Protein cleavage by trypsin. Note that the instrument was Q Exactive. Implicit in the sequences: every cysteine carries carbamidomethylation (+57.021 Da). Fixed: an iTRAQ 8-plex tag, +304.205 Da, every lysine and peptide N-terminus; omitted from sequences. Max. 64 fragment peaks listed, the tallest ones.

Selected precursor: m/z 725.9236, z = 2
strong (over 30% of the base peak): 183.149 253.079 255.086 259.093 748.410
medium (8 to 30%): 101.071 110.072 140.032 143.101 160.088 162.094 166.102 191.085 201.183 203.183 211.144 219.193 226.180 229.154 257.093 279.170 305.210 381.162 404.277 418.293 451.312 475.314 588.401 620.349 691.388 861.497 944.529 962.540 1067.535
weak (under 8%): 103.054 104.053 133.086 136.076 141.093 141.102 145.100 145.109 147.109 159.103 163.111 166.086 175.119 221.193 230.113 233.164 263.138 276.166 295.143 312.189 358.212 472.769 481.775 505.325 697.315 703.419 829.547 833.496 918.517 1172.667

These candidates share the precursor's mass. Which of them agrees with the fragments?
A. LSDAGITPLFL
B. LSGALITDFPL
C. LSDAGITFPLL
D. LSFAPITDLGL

LSDAGITPLFL, labeled A. b and y ions matched: 9 for A, 3 for B, 7 for C and 2 for D.

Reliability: confident
Ions assigned: y2 at 279.170 | b1 at 418.293 | b2 at 505.325 | b3 at 620.349 | b4 at 691.388 | b5 at 748.410 | b6 at 861.497 | b7 at 962.540 | b9 at 1172.667 | b7-H2O at 944.529 | a6 at 833.496 | internal-ITP at 312.189 | internal-PLF at 358.212 | cleaved tag at 305.210